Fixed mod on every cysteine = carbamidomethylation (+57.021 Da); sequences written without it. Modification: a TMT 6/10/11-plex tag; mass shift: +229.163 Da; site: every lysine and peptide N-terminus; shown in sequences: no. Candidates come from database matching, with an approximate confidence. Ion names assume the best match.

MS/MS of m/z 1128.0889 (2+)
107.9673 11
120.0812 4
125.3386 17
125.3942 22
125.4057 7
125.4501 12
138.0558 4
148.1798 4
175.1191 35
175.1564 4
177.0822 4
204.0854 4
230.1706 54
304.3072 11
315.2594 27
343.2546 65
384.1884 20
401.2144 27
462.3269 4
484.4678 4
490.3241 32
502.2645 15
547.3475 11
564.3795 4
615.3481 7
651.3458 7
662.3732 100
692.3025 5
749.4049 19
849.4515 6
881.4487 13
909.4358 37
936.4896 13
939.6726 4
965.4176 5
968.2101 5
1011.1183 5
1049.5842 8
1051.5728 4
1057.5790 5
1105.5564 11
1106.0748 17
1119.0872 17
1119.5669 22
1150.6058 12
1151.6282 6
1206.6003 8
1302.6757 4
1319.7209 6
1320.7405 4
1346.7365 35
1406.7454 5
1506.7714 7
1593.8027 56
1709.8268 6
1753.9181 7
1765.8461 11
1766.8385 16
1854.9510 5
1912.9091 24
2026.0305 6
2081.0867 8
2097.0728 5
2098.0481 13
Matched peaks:
mz,ion
175.1191,y1
401.2144,y3
502.2645,y4
615.3481,y5
849.4515,y7
936.4896,y8
1150.6058,y10
1346.7365,y12
1506.7714,y13
1593.8027,y14
1765.8461,y16
1912.9091,y17
343.2546,b1
490.3241,b2
547.3475,b3
662.3732,b4
749.4049,b5
909.4358,b6
1105.5564,b8
1206.6003,b9
1406.7454,b11
1753.9181,b14
1854.9510,b15
384.1884,y3-NH3
315.2594,a1
462.3269,a2
1119.0872,precursor-H2O^2+
1119.5669,precursor-NH3^2+
120.0812,F immonium
230.1706,whole tag
1766.8385,y16 isotope
Interpretation: LFGDSCPVTLSSFLTPER [very strong]
Mods: only the fixed ones | Calculated monoisotopic mass: 2254.1507 Da | Bond coverage: 14 of 17 | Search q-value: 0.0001 | Source protein: Alpha-mannosidase 2C1 (Man2c1, P21139) | Residues: 35-52 | Taxon: Rattus norvegicus | Observed mass: 2254.163 Da

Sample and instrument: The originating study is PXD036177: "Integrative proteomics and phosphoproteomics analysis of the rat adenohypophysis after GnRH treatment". Source organism: Rattus norvegicus. Sample conditions: material: adenohypophysis; multiplexed conditions: negative control and GnRH (gonadorelin) treated. The peptides come from proteins digested with trypsin. The fragmentation method was HCD, and the measurements were made on Q Exactive HF.